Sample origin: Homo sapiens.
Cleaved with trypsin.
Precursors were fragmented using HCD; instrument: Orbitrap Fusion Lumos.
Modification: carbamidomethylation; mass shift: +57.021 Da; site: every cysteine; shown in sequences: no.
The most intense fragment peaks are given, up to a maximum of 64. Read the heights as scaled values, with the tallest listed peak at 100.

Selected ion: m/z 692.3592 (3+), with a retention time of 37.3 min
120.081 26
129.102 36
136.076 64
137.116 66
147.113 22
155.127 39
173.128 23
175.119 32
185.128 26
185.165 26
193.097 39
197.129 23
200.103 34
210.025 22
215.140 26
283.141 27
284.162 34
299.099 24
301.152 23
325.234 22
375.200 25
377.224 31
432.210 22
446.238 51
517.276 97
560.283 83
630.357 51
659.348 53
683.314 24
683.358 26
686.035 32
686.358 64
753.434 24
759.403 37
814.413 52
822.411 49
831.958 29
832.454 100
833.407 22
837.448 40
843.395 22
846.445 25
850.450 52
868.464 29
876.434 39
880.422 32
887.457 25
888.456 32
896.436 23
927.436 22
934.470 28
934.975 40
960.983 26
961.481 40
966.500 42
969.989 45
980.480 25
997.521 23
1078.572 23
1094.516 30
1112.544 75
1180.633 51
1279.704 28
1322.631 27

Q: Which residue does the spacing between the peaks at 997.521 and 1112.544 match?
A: Gap of 115.023 observed, consistent with residue mass 115.027 for aspartate (D).

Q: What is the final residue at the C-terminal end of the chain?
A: Lysine [K].

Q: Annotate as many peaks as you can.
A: 155.127 y_1+; 325.234 y_3+; 753.434 y_6+; 377.224 y_6++; 868.464 y_7+; 997.521 y_8+; 1112.544 y_9+; 934.470 y_16++; 969.989 y_17++; 850.450 b_8+; 1078.572 b_10+; 1322.631 b_12+; 960.983 b_17++; 137.116 y_1-H2O+; 980.480 y_8-NH3+; 1094.516 y_9-H2O+; 961.481 y_17-NH3++; 832.454 b_8-H2O+; 686.358 parent-H2O+++; 120.081 immonium F; 934.975 y_16++ 13C

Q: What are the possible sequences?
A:
  K(+8.01)AGTQIENIDEDFR(+10.01)DGLK(+8.01): 0.99

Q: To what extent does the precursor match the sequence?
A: A theoretical m/z of 692.3586 puts the error at +0.8 ppm.

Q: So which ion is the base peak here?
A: m/z 832.454: b_8-H2O+, the first 8 residues (KAGTQIEN), charge 1+ after loss of water.

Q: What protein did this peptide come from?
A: Alpha-actinin-4 (ACTN4, O43707), residues 66 to 83.